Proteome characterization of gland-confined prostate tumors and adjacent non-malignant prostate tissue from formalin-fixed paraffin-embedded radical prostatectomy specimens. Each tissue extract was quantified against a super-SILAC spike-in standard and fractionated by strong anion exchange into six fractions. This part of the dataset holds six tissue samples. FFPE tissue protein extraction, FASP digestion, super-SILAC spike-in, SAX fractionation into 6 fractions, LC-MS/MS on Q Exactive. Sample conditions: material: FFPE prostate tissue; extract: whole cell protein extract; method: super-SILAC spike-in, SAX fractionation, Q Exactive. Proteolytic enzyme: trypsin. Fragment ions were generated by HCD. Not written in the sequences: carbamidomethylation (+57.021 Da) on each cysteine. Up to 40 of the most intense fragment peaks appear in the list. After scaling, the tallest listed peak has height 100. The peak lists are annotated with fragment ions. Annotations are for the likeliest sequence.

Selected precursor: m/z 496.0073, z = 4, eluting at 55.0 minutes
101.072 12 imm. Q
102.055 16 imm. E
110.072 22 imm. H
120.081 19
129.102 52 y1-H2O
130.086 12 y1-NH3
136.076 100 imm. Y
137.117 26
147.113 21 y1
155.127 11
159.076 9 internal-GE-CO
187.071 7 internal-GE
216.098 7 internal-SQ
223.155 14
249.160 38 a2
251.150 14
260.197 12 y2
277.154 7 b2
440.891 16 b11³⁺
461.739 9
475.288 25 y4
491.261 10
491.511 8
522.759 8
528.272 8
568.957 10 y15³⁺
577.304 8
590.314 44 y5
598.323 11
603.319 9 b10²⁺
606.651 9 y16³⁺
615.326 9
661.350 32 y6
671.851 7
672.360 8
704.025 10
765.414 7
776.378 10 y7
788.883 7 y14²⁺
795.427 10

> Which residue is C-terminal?
K (lysine).

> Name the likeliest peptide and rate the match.
YIKSHYKVGEN[Deamidated]ADSQIK, 99%

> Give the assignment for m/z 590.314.
m/z: 590.314 | Ion: y5 | Description: the last 5 residues (DSQIK), charge 1+

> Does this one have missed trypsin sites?
The sequence shows 2: after K3 and K7.

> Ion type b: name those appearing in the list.
b2, b10 and b11.

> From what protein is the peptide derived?
Histone H1.0 (H1-0, P07305), residues 53 to 69.